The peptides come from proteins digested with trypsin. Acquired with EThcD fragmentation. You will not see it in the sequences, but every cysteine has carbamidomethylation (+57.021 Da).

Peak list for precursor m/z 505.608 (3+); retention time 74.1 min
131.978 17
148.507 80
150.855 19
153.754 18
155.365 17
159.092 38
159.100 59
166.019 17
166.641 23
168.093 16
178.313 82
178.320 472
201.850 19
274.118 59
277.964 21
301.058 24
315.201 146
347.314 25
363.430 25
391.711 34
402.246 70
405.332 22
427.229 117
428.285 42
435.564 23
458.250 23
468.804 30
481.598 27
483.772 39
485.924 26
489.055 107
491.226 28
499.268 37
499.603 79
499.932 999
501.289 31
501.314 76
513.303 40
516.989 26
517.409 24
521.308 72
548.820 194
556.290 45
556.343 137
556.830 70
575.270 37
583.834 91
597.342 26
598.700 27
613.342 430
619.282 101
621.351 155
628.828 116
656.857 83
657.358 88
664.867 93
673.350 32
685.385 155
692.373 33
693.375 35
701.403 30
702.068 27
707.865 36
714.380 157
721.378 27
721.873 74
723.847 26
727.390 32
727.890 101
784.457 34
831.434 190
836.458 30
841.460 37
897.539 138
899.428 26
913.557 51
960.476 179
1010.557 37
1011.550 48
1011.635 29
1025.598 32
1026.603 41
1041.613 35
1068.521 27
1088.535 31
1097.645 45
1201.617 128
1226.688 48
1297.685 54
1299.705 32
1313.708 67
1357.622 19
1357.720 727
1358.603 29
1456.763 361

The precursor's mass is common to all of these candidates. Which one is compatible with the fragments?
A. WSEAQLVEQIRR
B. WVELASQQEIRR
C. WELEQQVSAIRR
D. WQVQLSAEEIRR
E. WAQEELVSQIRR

A, sequence WSEAQLVEQIRR. For the b, y, c and z ions, the match counts are 27 for A, 11 for B, 8 for C, 8 for D and 11 for E.

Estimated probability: 0.99
Assignments: imm. W = 159.092 | z1 = 159.100 | b2 = 274.118 | z2 = 315.201 | z3 = 428.285 | c4 = 491.226 | precursor-H2O^3+ = 499.603 | precursor-NH3^3+ = 499.932 | z8^2+ = 513.303 | y8^2+ = 521.308 | z9^2+ = 548.820 | z4 = 556.343 | y9^2+ = 556.830 | z10^2+ = 613.342 | c5 = 619.282 | y10^2+ = 621.351 | z11^2+ = 656.857 | z11^2+ isotope = 657.358 | y11^2+ = 664.867 | z5 = 685.385 | y5 = 701.403 | z6 = 784.457 | c7 = 831.434 | z7 = 897.539 | y7 = 913.557 | c8 = 960.476 | z8 = 1025.598 | z8+H = 1026.603 | y8 = 1041.613 | c9 = 1088.535 | z9+H = 1097.645 | c10 = 1201.617 | z10+H = 1226.688 | z11+H = 1313.708 | c11 = 1357.720